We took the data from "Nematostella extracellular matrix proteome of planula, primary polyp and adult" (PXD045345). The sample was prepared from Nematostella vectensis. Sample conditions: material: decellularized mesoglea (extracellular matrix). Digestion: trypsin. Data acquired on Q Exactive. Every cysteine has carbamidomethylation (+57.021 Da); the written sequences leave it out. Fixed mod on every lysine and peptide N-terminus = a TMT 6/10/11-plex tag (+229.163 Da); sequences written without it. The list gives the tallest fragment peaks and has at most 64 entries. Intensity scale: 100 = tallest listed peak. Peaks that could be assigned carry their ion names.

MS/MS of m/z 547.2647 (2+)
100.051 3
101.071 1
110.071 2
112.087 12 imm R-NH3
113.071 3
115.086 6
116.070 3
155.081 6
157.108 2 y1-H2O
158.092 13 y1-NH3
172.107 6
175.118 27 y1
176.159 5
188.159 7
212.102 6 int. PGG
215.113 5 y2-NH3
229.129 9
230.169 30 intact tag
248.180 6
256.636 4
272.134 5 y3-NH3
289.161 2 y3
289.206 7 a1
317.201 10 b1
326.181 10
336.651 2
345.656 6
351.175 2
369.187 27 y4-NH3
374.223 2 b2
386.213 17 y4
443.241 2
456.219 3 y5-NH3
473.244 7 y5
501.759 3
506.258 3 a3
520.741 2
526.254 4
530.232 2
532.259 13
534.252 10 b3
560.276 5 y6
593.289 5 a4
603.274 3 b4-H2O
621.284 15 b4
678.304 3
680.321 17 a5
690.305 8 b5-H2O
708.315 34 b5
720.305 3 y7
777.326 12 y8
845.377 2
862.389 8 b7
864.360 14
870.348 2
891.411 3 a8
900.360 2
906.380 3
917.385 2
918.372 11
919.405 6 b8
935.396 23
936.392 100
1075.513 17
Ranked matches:
#1 SGCSSPGGR - very high, 99%
PTMs: only the fixed ones
Theoretical neutral mass: 1092.5185 Da
Error: -3.3 ppm
Bonds covered: 8 of 8
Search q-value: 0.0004
Organism: Nematostella vectensis
Residues whose order the peaks leave open: none